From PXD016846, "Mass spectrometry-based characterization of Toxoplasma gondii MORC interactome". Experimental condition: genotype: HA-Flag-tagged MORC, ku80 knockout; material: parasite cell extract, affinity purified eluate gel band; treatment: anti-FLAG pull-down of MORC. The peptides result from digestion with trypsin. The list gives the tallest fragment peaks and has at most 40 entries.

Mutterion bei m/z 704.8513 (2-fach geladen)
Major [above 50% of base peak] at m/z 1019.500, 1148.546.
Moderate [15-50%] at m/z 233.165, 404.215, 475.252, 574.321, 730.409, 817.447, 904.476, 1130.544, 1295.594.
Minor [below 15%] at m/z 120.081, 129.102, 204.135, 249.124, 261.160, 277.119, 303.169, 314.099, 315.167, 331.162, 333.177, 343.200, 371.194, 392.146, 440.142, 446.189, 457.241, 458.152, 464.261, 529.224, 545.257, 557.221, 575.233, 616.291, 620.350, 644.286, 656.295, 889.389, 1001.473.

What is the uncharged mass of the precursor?
Evaluating 2 × (m/z − 1.00728) gives 1407.688 Da.

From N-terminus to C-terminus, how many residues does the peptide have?
The peptide has 14 residues.

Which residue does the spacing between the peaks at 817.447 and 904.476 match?
The residue mass of serine (S) is 87.032, which matches the gap of 87.029.

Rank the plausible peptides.
1) IFEDSSGVVAAEGK - secure

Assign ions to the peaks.
F immonium 120.081; y1-H2O 129.102; y2 204.135; a2 233.165; int. FE-CO 249.124; b2 261.160; int. FE 277.119; y3-H2O 315.167; int. SSGV 331.162; y3 333.177; int. SGVV 343.200; int. VAAE 371.194; int. FED 392.146; y4 404.215; y5-H2O 457.241; y5 475.252; y6 574.321; y8 730.409; y9 817.447; y10 904.476; y11 1019.500; y12-H2O 1130.544; y12 1148.546

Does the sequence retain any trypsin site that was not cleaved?
No missed cleavages.

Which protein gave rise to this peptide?
Uncharacterized protein (BN1205_062960, V4ZEN8, Toxoplasma gondii), residues 850 to 863.